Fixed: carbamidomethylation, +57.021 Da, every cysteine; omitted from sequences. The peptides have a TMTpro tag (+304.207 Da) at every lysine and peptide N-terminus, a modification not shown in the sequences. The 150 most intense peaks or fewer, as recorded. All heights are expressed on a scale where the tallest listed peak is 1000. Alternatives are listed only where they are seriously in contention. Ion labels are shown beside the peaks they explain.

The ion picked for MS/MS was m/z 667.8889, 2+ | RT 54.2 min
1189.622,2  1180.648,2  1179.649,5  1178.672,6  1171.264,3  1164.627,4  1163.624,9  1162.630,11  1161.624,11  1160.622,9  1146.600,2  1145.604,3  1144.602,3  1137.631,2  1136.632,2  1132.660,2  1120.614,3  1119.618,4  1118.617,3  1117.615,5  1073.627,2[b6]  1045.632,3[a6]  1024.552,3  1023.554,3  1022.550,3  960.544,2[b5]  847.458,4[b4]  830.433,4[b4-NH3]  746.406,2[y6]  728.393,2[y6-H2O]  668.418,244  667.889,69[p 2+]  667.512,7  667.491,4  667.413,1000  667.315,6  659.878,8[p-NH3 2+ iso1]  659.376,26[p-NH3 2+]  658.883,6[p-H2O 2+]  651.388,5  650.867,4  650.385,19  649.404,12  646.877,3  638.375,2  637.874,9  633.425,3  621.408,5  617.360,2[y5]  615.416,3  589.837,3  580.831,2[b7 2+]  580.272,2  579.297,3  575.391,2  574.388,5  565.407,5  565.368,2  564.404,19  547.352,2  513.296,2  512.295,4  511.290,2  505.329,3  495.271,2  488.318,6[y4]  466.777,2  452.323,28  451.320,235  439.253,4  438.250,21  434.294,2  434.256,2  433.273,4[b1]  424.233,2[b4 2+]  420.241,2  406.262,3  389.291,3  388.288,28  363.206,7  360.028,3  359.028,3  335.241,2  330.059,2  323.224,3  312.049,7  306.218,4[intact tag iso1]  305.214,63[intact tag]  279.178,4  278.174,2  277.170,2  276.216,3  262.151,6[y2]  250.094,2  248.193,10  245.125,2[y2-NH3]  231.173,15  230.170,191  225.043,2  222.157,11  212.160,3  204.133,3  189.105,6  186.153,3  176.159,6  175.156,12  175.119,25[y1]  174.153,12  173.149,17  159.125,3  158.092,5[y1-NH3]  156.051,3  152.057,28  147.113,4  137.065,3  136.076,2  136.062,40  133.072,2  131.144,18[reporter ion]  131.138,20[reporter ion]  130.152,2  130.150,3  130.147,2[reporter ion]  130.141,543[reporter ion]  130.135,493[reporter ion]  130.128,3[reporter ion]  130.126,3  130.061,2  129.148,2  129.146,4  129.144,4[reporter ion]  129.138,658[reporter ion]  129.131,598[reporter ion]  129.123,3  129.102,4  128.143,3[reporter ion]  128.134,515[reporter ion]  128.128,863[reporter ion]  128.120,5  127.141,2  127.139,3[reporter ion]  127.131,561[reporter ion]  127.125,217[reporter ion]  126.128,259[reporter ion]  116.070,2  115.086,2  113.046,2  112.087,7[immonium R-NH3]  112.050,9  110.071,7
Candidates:
1) QREELLSR, probable
Share of listed intensity explained: 69%; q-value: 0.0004; Protein match: Golgi SNAP receptor complex member 2 (GOSR2, O14653); Residues: 100-107; Species: Homo sapiens; Measured neutral mass: 1333.763 Da

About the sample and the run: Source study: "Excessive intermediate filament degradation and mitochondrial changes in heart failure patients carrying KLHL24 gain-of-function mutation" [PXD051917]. The sample is from Homo sapiens. Peptides were produced with trypsin as the protease. How were the spectra acquired? On Orbitrap Exploris 480, using HCD.